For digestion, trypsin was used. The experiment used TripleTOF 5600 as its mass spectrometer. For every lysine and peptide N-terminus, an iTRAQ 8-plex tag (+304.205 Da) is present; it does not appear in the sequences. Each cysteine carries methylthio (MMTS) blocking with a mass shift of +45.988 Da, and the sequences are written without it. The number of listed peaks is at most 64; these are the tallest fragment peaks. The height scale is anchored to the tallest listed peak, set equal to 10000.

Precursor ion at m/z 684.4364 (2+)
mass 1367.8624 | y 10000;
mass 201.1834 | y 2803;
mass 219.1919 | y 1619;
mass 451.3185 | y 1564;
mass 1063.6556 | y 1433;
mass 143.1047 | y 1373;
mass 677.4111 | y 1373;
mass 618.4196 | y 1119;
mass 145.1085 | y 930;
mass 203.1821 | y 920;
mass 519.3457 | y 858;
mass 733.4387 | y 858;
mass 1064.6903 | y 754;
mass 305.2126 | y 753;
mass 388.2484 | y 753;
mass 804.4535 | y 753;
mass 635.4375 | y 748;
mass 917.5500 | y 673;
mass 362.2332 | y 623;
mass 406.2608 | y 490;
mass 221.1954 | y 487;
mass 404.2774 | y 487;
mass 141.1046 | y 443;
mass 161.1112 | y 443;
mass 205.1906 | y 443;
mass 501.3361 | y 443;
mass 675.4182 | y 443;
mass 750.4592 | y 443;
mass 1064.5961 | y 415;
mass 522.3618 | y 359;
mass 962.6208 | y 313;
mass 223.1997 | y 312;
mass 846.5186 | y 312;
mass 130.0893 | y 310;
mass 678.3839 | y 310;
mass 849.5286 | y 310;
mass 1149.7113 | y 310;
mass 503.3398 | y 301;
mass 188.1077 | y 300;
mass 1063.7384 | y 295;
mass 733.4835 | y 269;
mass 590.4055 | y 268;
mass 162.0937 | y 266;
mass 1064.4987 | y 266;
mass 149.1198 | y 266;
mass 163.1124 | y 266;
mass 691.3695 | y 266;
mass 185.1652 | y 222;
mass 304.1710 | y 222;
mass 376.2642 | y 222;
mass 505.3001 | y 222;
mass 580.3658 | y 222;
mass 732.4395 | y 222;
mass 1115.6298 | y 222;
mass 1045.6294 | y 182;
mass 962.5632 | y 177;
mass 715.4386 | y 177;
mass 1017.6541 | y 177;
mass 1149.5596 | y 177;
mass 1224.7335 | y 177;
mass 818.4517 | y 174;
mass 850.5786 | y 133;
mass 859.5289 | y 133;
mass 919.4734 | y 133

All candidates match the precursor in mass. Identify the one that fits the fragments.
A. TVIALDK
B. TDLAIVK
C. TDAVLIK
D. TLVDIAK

TLVDIAK, listed as D. Count of matched b and y ions: 6 for A, 4 for B, 4 for C and 12 for D.

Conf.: secure, 98%
Annotated peaks: whole tag (305.2126) | b1 (406.2608) | y1 (451.3185) | b2-H2O (501.3361) | b2 (519.3457) | y2 (522.3618) | b3 (618.4196) | y3 (635.4375) | b4-H2O (715.4386) | b4 (733.4387) | y4 (750.4592) | b5 (846.5186) | y5 (849.5286) | b6 (917.5500) | y6 (962.6208) | prec (1367.8624)